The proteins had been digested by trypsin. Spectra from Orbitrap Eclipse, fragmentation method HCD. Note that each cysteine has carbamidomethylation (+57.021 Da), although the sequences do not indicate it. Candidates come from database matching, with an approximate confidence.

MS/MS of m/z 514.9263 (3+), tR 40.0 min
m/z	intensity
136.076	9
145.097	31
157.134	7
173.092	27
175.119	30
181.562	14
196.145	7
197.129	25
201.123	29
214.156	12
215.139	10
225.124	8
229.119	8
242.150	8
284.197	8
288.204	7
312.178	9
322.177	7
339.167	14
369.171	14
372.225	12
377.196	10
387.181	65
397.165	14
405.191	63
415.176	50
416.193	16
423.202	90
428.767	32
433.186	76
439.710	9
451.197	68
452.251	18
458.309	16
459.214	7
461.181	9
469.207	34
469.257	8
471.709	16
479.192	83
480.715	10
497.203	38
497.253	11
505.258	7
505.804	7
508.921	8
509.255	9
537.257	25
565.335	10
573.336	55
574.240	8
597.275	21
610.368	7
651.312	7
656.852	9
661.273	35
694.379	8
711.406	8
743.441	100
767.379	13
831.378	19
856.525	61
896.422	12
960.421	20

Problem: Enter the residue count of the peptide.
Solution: 12 residues.

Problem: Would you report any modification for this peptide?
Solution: Yes, it bears acetylation on K7 and oxidation on M10.

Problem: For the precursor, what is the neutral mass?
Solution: 1541.757 Da, where the mass equals 3 times (m/z − 1.00728).

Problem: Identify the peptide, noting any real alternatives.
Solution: QLDIIEK[+42.0106]SDM[+15.9949]HR (confident, 99%)

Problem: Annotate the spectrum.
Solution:
m/z 175.119: y1
m/z 214.156: a2
m/z 225.124: b2-NH3
m/z 242.150: b2
m/z 312.178: y2
m/z 339.167: b3-H2O
m/z 416.193: y6++
m/z 452.251: b4-H2O
m/z 459.214: y3
m/z 471.709: y7-H2O++
m/z 480.715: y7++
m/z 505.258: y8-CH4SO++
m/z 508.921: prec-H2O+++
m/z 509.255: prec-H2O+++ iso1
m/z 537.257: y8++
m/z 565.335: b5-H2O
m/z 574.240: y4
m/z 597.275: y5-CH4SO
m/z 651.312: y10++
m/z 661.273: y5
m/z 694.379: b6-H2O
m/z 767.379: y6-CH4SO
m/z 831.378: y6
m/z 896.422: y7-CH4SO
m/z 960.421: y7

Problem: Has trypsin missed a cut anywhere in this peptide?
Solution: The peptide contains none.

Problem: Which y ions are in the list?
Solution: y1, y2, y3, y4, y5, y6, y7, y8 and y10.